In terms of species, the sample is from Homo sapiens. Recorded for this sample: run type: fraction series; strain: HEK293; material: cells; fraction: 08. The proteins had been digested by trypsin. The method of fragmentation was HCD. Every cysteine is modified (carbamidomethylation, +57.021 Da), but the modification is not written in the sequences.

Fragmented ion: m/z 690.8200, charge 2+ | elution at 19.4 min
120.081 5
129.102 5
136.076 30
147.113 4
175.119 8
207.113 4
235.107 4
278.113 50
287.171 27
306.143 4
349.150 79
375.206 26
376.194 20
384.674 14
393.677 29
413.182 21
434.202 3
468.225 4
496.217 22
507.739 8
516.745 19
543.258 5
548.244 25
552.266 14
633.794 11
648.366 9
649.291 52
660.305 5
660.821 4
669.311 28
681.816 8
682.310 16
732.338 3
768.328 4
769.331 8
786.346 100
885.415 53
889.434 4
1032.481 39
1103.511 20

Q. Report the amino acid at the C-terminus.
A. Arginine, R.

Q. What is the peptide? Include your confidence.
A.
  (carb)-AYAFVHTGDNSR (prob. 0.99)

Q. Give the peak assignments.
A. y7+ 786.346, b3+ 349.150, y8+ 885.415, y6+ 649.291, b2+ 278.113, y9+ 1032.481, imm. Y 136.076, y7++ 393.677, y5+ 548.244, b4+ 496.217, y3+ 376.194, y10+ 1103.511, y9++ 516.745, precursor-NH3++ 682.310, y10++ 552.266, y7-H2O++ 384.674, y11++ 633.794, precursor-H2O++ 681.816, y9-H2O++ 507.739, y1+ 175.119, y7-NH3+ 769.331, y10-H2O++ 543.258, imm. F 120.081, internal YA 235.107, internal YA-CO 207.113, y7-H2O+ 768.328, a4+ 468.225, y8-H2O++ 434.202, b6+ 732.338

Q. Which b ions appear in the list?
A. b2, b3, b4 and b6.

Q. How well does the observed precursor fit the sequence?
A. Calculation gives m/z 690.8182, hence an error of +2.6 ppm.